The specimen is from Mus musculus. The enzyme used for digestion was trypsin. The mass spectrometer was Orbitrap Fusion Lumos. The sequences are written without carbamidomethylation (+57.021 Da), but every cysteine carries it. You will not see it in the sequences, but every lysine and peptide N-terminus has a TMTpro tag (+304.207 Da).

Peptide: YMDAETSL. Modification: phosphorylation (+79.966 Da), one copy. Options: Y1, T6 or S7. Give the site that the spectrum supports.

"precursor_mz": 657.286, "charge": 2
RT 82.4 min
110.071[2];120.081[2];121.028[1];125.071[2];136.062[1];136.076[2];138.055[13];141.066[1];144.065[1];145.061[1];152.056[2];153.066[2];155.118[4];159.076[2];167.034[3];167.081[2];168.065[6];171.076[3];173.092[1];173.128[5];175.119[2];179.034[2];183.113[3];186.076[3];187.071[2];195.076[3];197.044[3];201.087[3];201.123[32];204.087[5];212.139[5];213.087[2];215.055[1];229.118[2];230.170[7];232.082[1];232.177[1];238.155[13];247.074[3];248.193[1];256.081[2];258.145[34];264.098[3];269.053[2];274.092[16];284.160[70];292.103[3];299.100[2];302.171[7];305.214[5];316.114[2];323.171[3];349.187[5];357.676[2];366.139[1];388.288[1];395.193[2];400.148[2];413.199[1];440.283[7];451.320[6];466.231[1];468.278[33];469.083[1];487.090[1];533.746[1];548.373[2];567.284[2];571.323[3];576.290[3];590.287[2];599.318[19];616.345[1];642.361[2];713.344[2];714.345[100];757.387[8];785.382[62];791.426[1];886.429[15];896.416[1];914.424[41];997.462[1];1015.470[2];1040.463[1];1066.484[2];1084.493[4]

Localized to S7: YMDAETS[Phospho]L. A fit to y2 at 299.100 and b6 at 1015.470 is obtained with S7 and not with T6. Judged by b3 at 714.345, b4 at 785.382 and b5 at 914.424, the fit is to S7 and not to Y1.

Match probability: 0.99
What each peak is:
mz,ion
299.100,y2
400.148,y3
468.278,b1
599.318,b2
714.345,b3
785.382,b4
914.424,b5
1015.470,b6
201.123,y2-98
302.171,y3-98
896.416,b5-18
997.462,b6-18
1084.493,b7-98
440.283,a1
571.323,a2
757.387,a4
886.429,a5
159.076,internal DA-28
173.092,internal AE-28
187.071,internal DA
201.087,internal AE
247.074,internal MD
269.053,internal TS[Phospho]
316.114,internal DAE
136.076,immonium Y
305.214,tag ion